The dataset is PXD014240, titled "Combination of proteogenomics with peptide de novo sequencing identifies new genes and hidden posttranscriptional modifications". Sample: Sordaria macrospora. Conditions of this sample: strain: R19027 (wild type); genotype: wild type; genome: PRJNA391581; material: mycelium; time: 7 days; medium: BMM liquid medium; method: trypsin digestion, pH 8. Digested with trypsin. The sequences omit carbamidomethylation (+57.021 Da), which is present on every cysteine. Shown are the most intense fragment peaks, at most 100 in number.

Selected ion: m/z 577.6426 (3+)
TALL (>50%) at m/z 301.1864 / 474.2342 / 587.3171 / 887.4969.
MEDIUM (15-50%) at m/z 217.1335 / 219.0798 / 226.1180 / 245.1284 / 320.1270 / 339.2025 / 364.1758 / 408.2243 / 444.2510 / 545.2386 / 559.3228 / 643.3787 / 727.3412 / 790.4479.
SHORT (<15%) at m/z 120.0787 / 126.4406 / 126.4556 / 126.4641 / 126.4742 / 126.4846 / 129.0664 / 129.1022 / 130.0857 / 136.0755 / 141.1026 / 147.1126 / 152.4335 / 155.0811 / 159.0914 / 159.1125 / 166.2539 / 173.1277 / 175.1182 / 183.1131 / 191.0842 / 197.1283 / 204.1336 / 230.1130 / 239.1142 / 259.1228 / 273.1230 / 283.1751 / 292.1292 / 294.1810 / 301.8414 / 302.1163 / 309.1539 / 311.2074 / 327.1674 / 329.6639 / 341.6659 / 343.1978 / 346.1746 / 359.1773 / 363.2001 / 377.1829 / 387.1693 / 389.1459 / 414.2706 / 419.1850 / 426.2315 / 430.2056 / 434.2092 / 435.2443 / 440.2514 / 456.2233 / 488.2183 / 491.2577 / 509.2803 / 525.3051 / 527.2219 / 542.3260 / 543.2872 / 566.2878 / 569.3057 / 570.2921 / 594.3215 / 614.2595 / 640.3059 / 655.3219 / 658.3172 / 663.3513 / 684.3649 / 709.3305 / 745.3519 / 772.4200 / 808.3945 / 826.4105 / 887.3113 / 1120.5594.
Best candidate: M(ox)ATPQLSVPFTQIPGK
Certainty: 99%
Alternatives: none
Theoretical neutral mass: 1729.9073 Da | Share of listed intensity explained: 77% | Bonds covered: 13 of 15 | From protein: Amidase domain-containing protein (SMACR_06652, A0A8S8ZT50) | Location: 449-464 | Organism: Sordaria macrospora | Order not fixed by the main ion series: M1-A2, P4-Q5
Assigned peaks:
* 887.4969 = y8
* 301.1864 = y3
* 587.3171 = int PFTQI
* 474.2342 = int PFTQ
* 545.2386 = b5
* 727.3412 = b7-H2O
* 217.1335 = int PF-CO
* 643.3787 = y6
* 444.2510 = y8++
* 226.1180 = int PQ
* 790.4479 = y7
* 339.2025 = int PQL
* 219.0798 = b2
* 245.1284 = int PF
* 320.1270 = b3
* 745.3519 = b7
* 414.2706 = y4
* 658.3172 = b6
* 346.1746 = int PFT
* 129.1022 = y1-H2O
* 120.0787 = immonium F
* 230.1130 = int TQ
* 147.1126 = y1
* 435.2443 = y8-H2O++
* 826.4105 = b8-H2O
* 204.1336 = y2
* 527.2219 = b5-H2O
* 542.3260 = y5
* 343.1978 = int TQI
* 283.1751 = y3-H2O
* 377.1829 = int FTQ
* 426.2315 = int PQLS
* 292.1292 = a3
* 327.1674 = int TPQ
* 640.3059 = b6-H2O
* 155.0811 = b2-CH4SO
* 191.0842 = a2
* 309.1539 = int TPQ-H2O
* 440.2514 = int TPQL
* 594.3215 = b6-CH4SO
* 525.3051 = y5-NH3
* 130.0857 = y1-NH3
* 197.1283 = int VP
* 302.1163 = b3-H2O